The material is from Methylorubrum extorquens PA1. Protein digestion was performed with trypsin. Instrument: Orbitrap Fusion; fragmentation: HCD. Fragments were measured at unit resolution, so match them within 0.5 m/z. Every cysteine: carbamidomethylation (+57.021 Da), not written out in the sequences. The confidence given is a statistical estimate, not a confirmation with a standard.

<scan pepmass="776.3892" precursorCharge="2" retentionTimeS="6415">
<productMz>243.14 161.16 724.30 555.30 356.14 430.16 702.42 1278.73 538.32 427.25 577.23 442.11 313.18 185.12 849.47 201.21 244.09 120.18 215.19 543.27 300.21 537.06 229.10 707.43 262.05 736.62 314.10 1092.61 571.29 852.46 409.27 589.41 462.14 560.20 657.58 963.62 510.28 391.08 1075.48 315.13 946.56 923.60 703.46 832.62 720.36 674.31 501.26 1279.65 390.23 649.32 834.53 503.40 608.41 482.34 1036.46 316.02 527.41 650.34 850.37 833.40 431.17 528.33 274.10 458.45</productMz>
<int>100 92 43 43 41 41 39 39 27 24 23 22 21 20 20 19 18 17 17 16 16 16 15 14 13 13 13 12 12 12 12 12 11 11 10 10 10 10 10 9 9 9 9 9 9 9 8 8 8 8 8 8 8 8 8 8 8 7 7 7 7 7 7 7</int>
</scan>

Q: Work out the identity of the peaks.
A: 120.18 -> imm(F), 161.16 -> y2, 215.19 -> a2, 243.14 -> b2, 274.10 -> y3, 356.14 -> b3, 409.27 -> b4-H2O, 427.25 -> b4, 527.41 -> a5, 538.32 -> b5-NH3, 555.30 -> b5, 571.29 -> y6-H2O, 589.41 -> y6, 674.31 -> a6, 702.42 -> b6, 849.47 -> b7, 946.56 -> b8-NH3, 963.62 -> b8, 1075.48 -> b9-NH3, 1092.61 -> b9, 1278.73 -> b11, 1279.65 -> b11 13C

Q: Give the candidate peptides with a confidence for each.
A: {"LEIAQFFNEADIAA": "99%"}

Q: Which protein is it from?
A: Nucleoside diphosphate kinase (ndk, A9W4A4), residues 127 to 140.

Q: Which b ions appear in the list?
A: b2, b3, b4, b5, b6, b7, b8, b9 and b11.